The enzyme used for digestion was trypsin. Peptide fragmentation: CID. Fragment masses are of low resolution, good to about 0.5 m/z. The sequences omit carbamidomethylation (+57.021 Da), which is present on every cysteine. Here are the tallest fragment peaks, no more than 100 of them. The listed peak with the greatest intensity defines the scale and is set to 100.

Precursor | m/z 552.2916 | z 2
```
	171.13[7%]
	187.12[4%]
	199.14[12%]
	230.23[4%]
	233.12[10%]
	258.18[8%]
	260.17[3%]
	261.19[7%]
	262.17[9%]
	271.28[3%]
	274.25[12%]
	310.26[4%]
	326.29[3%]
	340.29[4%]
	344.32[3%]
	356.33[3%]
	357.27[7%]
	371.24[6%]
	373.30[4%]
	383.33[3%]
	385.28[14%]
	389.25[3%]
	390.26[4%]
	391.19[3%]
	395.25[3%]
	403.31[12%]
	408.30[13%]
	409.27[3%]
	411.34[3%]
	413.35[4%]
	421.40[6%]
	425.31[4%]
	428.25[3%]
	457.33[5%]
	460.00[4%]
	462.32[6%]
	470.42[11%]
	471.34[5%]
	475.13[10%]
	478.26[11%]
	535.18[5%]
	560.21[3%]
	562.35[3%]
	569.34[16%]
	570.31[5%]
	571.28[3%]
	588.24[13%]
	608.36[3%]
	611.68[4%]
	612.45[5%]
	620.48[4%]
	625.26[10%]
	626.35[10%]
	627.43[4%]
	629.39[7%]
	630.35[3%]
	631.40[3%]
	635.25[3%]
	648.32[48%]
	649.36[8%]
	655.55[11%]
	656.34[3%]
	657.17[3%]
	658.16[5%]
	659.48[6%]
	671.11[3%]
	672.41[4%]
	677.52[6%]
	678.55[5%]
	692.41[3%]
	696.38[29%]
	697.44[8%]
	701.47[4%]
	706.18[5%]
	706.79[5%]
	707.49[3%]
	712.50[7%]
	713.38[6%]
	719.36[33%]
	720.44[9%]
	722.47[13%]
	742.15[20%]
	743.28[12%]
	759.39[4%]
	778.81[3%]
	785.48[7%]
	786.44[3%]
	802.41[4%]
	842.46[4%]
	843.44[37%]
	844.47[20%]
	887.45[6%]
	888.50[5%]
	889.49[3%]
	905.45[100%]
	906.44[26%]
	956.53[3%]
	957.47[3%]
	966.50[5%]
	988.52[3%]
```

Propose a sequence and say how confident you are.
VVWAIGSEDK (99%)

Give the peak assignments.
171.13 [a2], 199.14 [b2], 262.17 [y2], 357.27 [a3], 385.28 [b3], 391.19 [y3], 428.25 [a4], 478.26 [y4], 535.18 [y5], 569.34 [b5], 570.31 [b5 iso1], 608.36 [b6-H2O], 626.35 [b6], 627.43 [b6 iso1], 648.32 [y6], 649.36 [y6 iso1], 719.36 [y7], 720.44 [y7 iso1], 842.46 [b8], 887.45 [y8-H2O], 905.45 [y8], 906.44 [y8 iso1], 957.47 [b9]